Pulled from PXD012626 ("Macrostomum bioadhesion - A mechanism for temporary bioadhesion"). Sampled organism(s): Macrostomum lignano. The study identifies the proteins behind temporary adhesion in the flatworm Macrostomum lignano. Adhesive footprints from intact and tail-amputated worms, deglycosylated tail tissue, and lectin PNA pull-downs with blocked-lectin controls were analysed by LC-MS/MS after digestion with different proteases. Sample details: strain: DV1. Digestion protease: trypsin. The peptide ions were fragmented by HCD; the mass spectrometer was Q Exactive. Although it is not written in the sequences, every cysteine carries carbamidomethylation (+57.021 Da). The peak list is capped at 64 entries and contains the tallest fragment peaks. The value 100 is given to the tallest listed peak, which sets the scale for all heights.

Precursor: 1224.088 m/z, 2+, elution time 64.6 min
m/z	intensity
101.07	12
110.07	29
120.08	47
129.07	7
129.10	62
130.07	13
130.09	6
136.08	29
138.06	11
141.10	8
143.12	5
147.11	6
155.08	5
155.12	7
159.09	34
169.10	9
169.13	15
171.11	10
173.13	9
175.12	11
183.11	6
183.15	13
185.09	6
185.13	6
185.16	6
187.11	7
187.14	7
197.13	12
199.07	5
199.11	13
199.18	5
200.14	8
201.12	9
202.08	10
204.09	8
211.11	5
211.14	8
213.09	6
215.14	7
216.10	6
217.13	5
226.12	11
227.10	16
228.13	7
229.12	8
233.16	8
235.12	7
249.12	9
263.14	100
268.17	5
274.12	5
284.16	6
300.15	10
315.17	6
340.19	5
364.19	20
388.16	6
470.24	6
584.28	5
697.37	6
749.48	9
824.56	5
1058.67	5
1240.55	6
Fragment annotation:
ion	m/z
y2	263.14
y3	364.19
b11	1240.55
b2-17	211.14
int(SPV)	284.16
int(SNI)	315.17
int(WSN)	388.16
int(SPVW)	470.24
int(PVWSN)	584.28
int(PVWSNI)	697.37
imm. F	120.08
imm. Y	136.08
imm. W	159.09
ID: KVADETTMNYSPVWSNIFTPF [60%] or none of these [40%]
Measured neutral mass: 2446.161 Da